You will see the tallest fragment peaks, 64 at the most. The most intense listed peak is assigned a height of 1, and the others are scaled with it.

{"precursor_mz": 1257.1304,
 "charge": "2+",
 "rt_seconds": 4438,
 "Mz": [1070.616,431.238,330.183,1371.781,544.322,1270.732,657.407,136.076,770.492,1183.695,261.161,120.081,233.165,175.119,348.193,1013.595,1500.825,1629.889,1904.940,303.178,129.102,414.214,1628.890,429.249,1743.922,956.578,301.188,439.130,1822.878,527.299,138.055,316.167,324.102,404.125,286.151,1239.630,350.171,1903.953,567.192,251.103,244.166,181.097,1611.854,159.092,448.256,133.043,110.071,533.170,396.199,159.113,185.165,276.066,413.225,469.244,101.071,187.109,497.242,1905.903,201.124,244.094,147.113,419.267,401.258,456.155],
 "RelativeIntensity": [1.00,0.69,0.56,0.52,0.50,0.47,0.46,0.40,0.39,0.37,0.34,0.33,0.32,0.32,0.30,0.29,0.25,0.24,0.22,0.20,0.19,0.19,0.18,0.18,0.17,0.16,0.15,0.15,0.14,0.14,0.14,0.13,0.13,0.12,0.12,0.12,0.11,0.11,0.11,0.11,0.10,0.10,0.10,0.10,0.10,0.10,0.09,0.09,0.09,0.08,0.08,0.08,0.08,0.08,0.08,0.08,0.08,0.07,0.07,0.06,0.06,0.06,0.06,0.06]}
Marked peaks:
175.119	y1
303.178	y2
431.238	y3
544.322	y4
657.407	y5
770.492	y6
956.578	y7
1013.595	y8
1070.616	y9
1183.695	y10
1270.732	y11
1371.781	y12
1500.825	y13
1628.890	y14
1743.922	y15
1903.953	y16
261.161	b2
348.193	b3
286.151	y2-NH3
413.225	y3-H2O
414.214	y3-NH3
527.299	y4-NH3
1611.854	y14-NH3
330.183	b3-H2O
429.249	b4-H2O
233.165	a2
159.113	internal SV-CO
187.109	internal SV
201.124	internal SL
244.094	internal DQ
276.066	internal C(cam)D
324.102	internal YC(cam)
350.171	internal SVY
404.125	internal C(cam)DQ
439.130	internal YC(cam)D
497.242	internal FSVY
533.170	internal C(cam)DQE
567.192	internal YC(cam)DQ
101.071	Q immonium
120.081	F immonium
133.043	C(cam) immonium
136.076	Y immonium
159.092	W immonium
1629.889	y14+i
Peptide call: IFSVYC(cam)DQETSLGGWLLIQQR
Confidence: confident
Modifications: carbamidomethylation on C6; Elemental formula: C113H173N29O34S; Calculated mass: 2512.2420 Da; Error: +1.7 ppm; Share of listed intensity explained: 83%; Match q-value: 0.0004; Protein match: Fibrinogen alpha chain (FGA, A0A6J2DLB9); Protein's organism: Zalophus californianus; Observed mass: 2512.246 Da

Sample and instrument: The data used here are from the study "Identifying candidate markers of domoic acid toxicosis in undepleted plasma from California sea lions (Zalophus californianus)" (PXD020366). The origin of the sample is Zalophus californianus. Sample conditions: material: plasma, undepleted. Digestion protease: trypsin. The instrument was Orbitrap Fusion Lumos.